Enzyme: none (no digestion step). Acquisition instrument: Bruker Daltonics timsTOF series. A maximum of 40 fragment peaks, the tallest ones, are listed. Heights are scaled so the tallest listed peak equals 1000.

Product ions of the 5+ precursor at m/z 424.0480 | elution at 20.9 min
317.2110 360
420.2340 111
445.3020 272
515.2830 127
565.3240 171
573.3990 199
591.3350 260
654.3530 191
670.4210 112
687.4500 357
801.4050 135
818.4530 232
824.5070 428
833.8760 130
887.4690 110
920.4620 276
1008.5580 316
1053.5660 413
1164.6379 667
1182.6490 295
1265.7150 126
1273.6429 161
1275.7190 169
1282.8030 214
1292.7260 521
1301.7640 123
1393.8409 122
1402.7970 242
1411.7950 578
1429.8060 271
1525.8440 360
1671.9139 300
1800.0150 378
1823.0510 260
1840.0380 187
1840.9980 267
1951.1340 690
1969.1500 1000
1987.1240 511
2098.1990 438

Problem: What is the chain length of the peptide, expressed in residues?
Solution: It has 17 residues.

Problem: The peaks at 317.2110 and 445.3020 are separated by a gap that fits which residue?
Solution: The step is 128.0910; lysine (K) has residue mass 128.0950 and matches it.

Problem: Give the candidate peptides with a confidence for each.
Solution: FLRNMRFAKKHNKKGLK
Reliability: 0.99

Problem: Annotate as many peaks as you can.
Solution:
- y3, 317.2110
- y4, 445.3020
- b12+++, 515.2830
- y5, 573.3990
- y6-NH3, 670.4210
- y6, 687.4500
- b6-NH3, 801.4050
- b6, 818.4530
- y7, 824.5070
- b9, 1164.6379
- b10-NH3, 1275.7190
- b10, 1292.7260
- b11-H2O, 1411.7950
- b11, 1429.8060
- b12-H2O, 1525.8440
- b13, 1671.9139
- b14, 1800.0150
- b15-NH3, 1840.0380
- y16, 1969.1500

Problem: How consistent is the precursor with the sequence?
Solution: The m/z should be 424.0546 in theory, so the error is -15.5 ppm.